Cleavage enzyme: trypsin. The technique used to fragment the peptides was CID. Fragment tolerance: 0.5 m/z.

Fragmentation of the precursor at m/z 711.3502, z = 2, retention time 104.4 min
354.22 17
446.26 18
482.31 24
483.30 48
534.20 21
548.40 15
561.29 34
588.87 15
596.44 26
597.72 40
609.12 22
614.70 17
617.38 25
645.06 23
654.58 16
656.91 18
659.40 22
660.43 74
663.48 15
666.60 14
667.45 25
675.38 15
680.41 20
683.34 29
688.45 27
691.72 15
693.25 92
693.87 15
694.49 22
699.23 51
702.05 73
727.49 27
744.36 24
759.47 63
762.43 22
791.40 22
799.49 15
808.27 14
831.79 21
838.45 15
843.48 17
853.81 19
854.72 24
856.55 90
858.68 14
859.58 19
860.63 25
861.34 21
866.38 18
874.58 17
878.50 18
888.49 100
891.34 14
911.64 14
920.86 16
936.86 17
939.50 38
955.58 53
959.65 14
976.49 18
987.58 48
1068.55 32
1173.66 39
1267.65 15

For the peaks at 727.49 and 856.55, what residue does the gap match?
With a residue mass of 129.04, glutamate (E) matches the gap of 129.06.

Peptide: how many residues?
Residues: 12.

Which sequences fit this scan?
STFMVEMLEAQK(+8)
Probability: 0.99
Close rivals: nothing close

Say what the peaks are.
- y3, 354.22
- y4, 483.30
- y5, 596.44
- y6, 727.49
- y7, 856.55
- y8, 955.58
- y10^2+, 617.38
- b8, 939.50
- b9, 1068.55
- b11, 1267.65
- y7-H2O, 838.45
- b5-H2O, 548.40
- parent-H2O^2+, 702.05

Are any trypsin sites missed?
Missed cleavages: none.

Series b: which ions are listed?
b8, b9 and b11.

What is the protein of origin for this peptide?
DNA mismatch repair protein MutS (mutS, A6QGJ4), residues 656 to 667.